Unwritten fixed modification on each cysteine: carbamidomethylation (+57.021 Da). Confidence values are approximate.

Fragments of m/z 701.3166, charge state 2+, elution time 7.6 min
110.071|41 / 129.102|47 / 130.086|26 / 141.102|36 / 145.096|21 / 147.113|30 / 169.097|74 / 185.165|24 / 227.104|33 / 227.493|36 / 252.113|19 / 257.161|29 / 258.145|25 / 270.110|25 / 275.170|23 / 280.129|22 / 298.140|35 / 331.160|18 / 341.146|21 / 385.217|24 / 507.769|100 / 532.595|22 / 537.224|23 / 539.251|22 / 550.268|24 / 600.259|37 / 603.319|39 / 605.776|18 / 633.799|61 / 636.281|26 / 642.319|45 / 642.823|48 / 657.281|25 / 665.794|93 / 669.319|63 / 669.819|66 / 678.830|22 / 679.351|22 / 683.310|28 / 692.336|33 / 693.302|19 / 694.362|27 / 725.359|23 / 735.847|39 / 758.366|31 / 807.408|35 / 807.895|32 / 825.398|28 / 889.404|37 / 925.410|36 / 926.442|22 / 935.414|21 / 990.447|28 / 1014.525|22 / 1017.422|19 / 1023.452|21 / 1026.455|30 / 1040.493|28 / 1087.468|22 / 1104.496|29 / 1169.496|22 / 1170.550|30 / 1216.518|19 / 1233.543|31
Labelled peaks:
ion	m/z
y1 +K	147.113
y2 +Q	275.170
y4 +M[Oxidation]Q	550.268
y6 +HA	758.366
y7 +M	889.404
y8 +T	990.447
y9 +N	1104.496
y10 +E	1233.543
y11++ +P	665.794
b2 +AP	169.097
b3 +E	298.140
y1-H2O	129.102
y1-NH3	130.086
y2-H2O	257.161
y2-NH3	258.145
y3-H2O	385.217
y6-CH4SO	694.362
y9-CH4SO	1040.493
y9-NH3	1087.468
y10-NH3	1216.518
y11-CH4SO++	633.799
y11-NH3++	657.281
b3-H2O	280.129
a2	141.102
parent-CH4SO++	669.319
internal-PEN	341.146
imm. H	110.071
parent-CH4SO++ iso1	669.819
Interpretation: APENTMHAM[Oxidation]QQK (99%)
Molecular formula: C56H92N18O20S2
Precursor mass error: +0.7 ppm
Matched intensity: 49%
Bond coverage: 9 of 11
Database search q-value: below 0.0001
From protein: Alpha-actinin-1 (ACTN1, Q3B7N2)
Measured neutral mass: 1400.619 Da
Order taken from the database: H7-A8, M9-Q10

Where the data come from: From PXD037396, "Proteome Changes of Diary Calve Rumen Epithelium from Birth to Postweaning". The sample comes from Bos taurus. Conditions of this sample: strain: Holstein; material: rumen epithelium. Proteins were proteolysed with trypsin. The peptide ions were fragmented by HCD; the mass spectrometer was Q Exactive HF.